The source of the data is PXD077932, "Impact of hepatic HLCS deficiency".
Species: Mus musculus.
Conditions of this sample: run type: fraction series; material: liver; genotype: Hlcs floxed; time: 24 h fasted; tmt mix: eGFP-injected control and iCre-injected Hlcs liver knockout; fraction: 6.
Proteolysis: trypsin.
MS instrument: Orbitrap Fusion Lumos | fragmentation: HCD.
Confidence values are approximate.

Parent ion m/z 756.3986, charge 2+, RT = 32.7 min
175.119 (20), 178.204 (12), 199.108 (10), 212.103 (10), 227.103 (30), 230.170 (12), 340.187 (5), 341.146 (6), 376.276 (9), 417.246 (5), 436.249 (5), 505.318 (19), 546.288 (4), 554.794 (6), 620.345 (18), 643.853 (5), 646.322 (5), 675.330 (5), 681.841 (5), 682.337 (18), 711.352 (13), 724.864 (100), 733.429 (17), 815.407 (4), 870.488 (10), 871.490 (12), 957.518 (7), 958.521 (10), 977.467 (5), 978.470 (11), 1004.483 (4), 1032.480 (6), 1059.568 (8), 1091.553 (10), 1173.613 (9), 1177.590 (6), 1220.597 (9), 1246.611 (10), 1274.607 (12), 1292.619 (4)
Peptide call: PEINTSHLDEK(+229.16) - firm
PTMs: a TMT 6/10/11-plex tag on K11
Chemical formula: C62[13C]4H107N16[15N]O23
Calculated monoisotopic mass: 1510.7830 Da
Precursor error: -0.3 ppm
Bond coverage: 8 of 10
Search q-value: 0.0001
Source protein: Isopentenyl-diphosphate Delta-isomerase 1 (Idi1, P58044)
Taxon: Mus musculus
Observed mass: 1510.783 Da
Ions assigned:
a2	199.11
b2	227.10
tag ion	230.17
b3	340.19
y1	376.28
y2	505.32
y3	620.35
y4	733.43
y5	870.49
y6	957.52